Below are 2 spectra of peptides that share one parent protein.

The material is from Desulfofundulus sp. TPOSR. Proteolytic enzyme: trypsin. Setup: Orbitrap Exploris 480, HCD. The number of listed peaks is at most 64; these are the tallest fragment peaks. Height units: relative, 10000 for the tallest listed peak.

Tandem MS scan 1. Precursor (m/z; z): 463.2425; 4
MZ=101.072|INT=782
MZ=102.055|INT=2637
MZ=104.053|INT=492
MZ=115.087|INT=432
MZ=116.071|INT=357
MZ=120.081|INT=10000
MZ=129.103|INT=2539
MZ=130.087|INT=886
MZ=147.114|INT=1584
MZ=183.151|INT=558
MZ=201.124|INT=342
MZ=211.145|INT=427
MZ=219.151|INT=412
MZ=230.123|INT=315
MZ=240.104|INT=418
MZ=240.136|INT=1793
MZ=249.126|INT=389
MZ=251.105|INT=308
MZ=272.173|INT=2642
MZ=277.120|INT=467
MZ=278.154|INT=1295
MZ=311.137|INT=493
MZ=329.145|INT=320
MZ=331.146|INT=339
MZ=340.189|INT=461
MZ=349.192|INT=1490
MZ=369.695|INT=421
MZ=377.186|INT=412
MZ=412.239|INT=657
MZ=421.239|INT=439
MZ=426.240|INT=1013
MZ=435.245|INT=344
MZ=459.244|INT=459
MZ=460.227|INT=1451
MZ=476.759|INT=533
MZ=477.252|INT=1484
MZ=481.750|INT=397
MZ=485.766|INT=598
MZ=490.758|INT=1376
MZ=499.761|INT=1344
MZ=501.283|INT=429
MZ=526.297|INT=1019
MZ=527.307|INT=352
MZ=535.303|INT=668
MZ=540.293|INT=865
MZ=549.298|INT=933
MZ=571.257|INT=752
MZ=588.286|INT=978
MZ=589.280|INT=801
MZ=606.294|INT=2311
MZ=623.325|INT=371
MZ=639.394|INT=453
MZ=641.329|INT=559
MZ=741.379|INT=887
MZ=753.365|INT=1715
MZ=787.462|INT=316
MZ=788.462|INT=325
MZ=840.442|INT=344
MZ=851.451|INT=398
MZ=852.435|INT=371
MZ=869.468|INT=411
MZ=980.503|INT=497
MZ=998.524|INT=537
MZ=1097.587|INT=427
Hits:
* EKTGKDPLEVFEQAMK (confidence 99%)
Marked peaks:
MZ=101.072|INT=782 "Q immonium"
MZ=102.055|INT=2637 "a1"
MZ=104.053|INT=492 "M immonium"
MZ=115.087|INT=432 "unknown"
MZ=116.071|INT=357 "unknown"
MZ=120.081|INT=10000 "F immonium"
MZ=129.103|INT=2539 "y1-H2O"
MZ=130.087|INT=886 "y1-NH3"
MZ=147.114|INT=1584 "y1"
MZ=183.151|INT=558 "PL-CO internal"
MZ=201.124|INT=342 "unknown"
MZ=211.145|INT=427 "PL internal"
MZ=219.151|INT=412 "unknown"
MZ=230.123|INT=315 "unknown"
MZ=240.104|INT=418 "unknown"
MZ=240.136|INT=1793 "b2-H2O"
MZ=249.126|INT=389 "FE-CO internal"
MZ=251.105|INT=308 "unknown"
MZ=272.173|INT=2642 "unknown"
MZ=277.120|INT=467 "FE internal"
MZ=278.154|INT=1295 "y2"
MZ=311.137|INT=493 "EQA-H2O internal"
MZ=329.145|INT=320 "EQA internal"
MZ=331.146|INT=339 "QAM internal"
MZ=340.189|INT=461 "PLE internal"
MZ=349.192|INT=1490 "y3"
MZ=369.695|INT=421 "b7-H2O²⁺"
MZ=377.186|INT=412 "y6²⁺"
MZ=412.239|INT=657 "unknown"
MZ=421.239|INT=439 "unknown"
MZ=426.240|INT=1013 "b8-H2O²⁺"
MZ=435.245|INT=344 "b8²⁺"
MZ=459.244|INT=459 "y4-H2O"
MZ=460.227|INT=1451 "y4-NH3"
MZ=476.759|INT=533 "unknown"
MZ=477.252|INT=1484 "y4"
MZ=481.750|INT=397 "unknown"
MZ=485.766|INT=598 "unknown"
MZ=490.758|INT=1376 "b9-H2O²⁺"
MZ=499.761|INT=1344 "b9²⁺"
MZ=501.283|INT=429 "unknown"
MZ=526.297|INT=1019 "b5-H2O"
MZ=527.307|INT=352 "unknown"
MZ=535.303|INT=668 "unknown"
MZ=540.293|INT=865 "b10-H2O²⁺"
MZ=549.298|INT=933 "b10²⁺"
MZ=571.257|INT=752 "unknown"
MZ=588.286|INT=978 "y5-H2O"
MZ=589.280|INT=801 "unknown"
MZ=606.294|INT=2311 "y5"
MZ=623.325|INT=371 "unknown"
MZ=639.394|INT=453 "unknown"
MZ=641.329|INT=559 "b6-H2O"
MZ=741.379|INT=887 "unknown"
MZ=753.365|INT=1715 "y6"
MZ=787.462|INT=316 "unknown"
MZ=788.462|INT=325 "unknown"
MZ=840.442|INT=344 "unknown"
MZ=851.451|INT=398 "unknown"
MZ=852.435|INT=371 "y7"
MZ=869.468|INT=411 "unknown"
MZ=980.503|INT=497 "b9-H2O"
MZ=998.524|INT=537 "b9"
MZ=1097.587|INT=427 "b10"

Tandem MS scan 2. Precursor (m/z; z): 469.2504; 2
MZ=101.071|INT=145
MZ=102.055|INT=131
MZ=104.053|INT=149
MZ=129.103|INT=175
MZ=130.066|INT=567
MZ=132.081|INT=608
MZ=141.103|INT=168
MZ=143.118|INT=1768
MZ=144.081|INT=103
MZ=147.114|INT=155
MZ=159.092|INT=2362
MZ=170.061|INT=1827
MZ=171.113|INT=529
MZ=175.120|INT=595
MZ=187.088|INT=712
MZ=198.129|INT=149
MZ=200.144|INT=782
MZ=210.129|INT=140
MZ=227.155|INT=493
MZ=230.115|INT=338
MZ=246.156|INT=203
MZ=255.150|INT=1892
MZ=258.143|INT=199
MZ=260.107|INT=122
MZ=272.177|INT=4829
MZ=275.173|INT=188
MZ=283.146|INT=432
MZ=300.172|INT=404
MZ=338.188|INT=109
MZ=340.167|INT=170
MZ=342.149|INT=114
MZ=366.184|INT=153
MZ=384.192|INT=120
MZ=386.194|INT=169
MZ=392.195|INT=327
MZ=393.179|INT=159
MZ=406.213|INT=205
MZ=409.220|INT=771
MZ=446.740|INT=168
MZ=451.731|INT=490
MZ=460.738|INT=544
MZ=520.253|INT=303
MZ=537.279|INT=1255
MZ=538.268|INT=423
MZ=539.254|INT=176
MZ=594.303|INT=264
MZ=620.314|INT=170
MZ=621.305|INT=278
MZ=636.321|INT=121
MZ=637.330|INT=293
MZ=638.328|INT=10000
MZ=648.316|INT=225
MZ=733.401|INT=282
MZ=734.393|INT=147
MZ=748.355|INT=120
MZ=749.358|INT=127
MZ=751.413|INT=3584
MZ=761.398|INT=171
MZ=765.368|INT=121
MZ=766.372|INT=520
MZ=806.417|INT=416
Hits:
* WITQYAR (confidence 99%)
Marked peaks:
MZ=101.071|INT=145 "Q immonium"
MZ=102.055|INT=131 "unknown"
MZ=104.053|INT=149 "unknown"
MZ=129.103|INT=175 "unknown"
MZ=130.066|INT=567 "unknown"
MZ=132.081|INT=608 "unknown"
MZ=141.103|INT=168 "unknown"
MZ=143.118|INT=1768 "unknown"
MZ=144.081|INT=103 "unknown"
MZ=147.114|INT=155 "unknown"
MZ=159.092|INT=2362 "W immonium"
MZ=170.061|INT=1827 "unknown"
MZ=171.113|INT=529 "unknown"
MZ=175.120|INT=595 "y1"
MZ=187.088|INT=712 "unknown"
MZ=198.129|INT=149 "unknown"
MZ=200.144|INT=782 "unknown"
MZ=210.129|INT=140 "unknown"
MZ=227.155|INT=493 "unknown"
MZ=230.115|INT=338 "TQ internal"
MZ=246.156|INT=203 "y2"
MZ=255.150|INT=1892 "unknown"
MZ=258.143|INT=199 "unknown"
MZ=260.107|INT=122 "unknown"
MZ=272.177|INT=4829 "a2"
MZ=275.173|INT=188 "unknown"
MZ=283.146|INT=432 "unknown"
MZ=300.172|INT=404 "b2"
MZ=338.188|INT=109 "unknown"
MZ=340.167|INT=170 "unknown"
MZ=342.149|INT=114 "unknown"
MZ=366.184|INT=153 "unknown"
MZ=384.192|INT=120 "unknown"
MZ=386.194|INT=169 "unknown"
MZ=392.195|INT=327 "y3-NH3"
MZ=393.179|INT=159 "TQY internal"
MZ=406.213|INT=205 "unknown"
MZ=409.220|INT=771 "y3"
MZ=446.740|INT=168 "unknown"
MZ=451.731|INT=490 "unknown"
MZ=460.738|INT=544 "precursor-NH3²⁺"
MZ=520.253|INT=303 "y4-NH3"
MZ=537.279|INT=1255 "y4"
MZ=538.268|INT=423 "unknown"
MZ=539.254|INT=176 "unknown"
MZ=594.303|INT=264 "unknown"
MZ=620.314|INT=170 "y5-H2O"
MZ=621.305|INT=278 "y5-NH3"
MZ=636.321|INT=121 "unknown"
MZ=637.330|INT=293 "unknown"
MZ=638.328|INT=10000 "y5"
MZ=648.316|INT=225 "unknown"
MZ=733.401|INT=282 "y6-H2O"
MZ=734.393|INT=147 "unknown"
MZ=748.355|INT=120 "unknown"
MZ=749.358|INT=127 "unknown"
MZ=751.413|INT=3584 "y6"
MZ=761.398|INT=171 "unknown"
MZ=765.368|INT=121 "unknown"
MZ=766.372|INT=520 "unknown"
MZ=806.417|INT=416 "unknown"

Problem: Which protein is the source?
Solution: Small ribosomal subunit protein uS7 (rpsG, A0A1M6LYQ8, Desulfofundulus thermosubterraneus).

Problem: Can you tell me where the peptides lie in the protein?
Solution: EKTGKDPLEVFEQAMK (52-67), WITQYAR (103-109).

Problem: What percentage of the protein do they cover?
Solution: Of the 156 residues in the protein, the peptides cover 23, or 15%.